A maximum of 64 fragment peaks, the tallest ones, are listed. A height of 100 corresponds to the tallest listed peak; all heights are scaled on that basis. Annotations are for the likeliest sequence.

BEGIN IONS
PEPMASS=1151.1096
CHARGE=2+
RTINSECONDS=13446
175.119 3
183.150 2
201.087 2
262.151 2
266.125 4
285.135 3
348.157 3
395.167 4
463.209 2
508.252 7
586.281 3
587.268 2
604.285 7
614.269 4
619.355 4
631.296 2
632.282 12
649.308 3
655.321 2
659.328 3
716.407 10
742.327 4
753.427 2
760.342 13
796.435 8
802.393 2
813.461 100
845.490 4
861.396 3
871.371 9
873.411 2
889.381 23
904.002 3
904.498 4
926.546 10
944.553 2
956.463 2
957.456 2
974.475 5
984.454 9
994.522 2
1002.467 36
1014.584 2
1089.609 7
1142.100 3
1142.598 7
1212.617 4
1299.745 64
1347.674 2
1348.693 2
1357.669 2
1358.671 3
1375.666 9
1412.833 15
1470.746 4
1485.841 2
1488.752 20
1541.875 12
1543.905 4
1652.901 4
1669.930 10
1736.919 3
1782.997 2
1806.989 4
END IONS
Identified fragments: 175.12 = y1 +R, 262.15 = y2 +S, 619.36 = y5 +PIF, 716.41 = y6 +P, 813.46 = y7 +P, 926.55 = y8 +I, 1089.61 = y9 +Y, 1299.75 = y11 +PL, 1412.83 = y12 +L, 1541.88 = y13 +E, 1669.93 = y14 +Q, 1806.99 = y15 +H, 904.00 = y15²⁺, 201.09 = b2 +EA, 348.16 = b3 +F, 632.28 = b5 +FH, 760.34 = b6 +Q, 889.38 = b7 +E, 1002.47 = b8 +L, 1375.67 = b11 +PLY, 1488.75 = b12 +I, 796.44 = y7-NH3, 1652.90 = y14-NH3, 614.27 = b5-H2O, 742.33 = b6-H2O, 871.37 = b7-H2O, 984.45 = b8-H2O, 1470.75 = b12-H2O, 604.29 = a5, 974.48 = a8, 1347.67 = a11, 1142.10 = prec-H2O²⁺, 1142.60 = prec-NH3²⁺, 266.13 = HQ internal, 285.14 = FH internal, 395.17 = HQE internal, 508.25 = HQEL internal, 904.50 = y15²⁺ 13C
Likeliest peptide: EAFFHQELPLYIPPPIFSR (very strong)
Formula: C113H161N25O27
Mass error: +2.3 ppm
Order taken from the database: E1-A2, P9-L10, P15-F17

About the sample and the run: The sample material stems from Homo sapiens. For digestion, trypsin was used. The spectra were recorded with HCD fragmentation.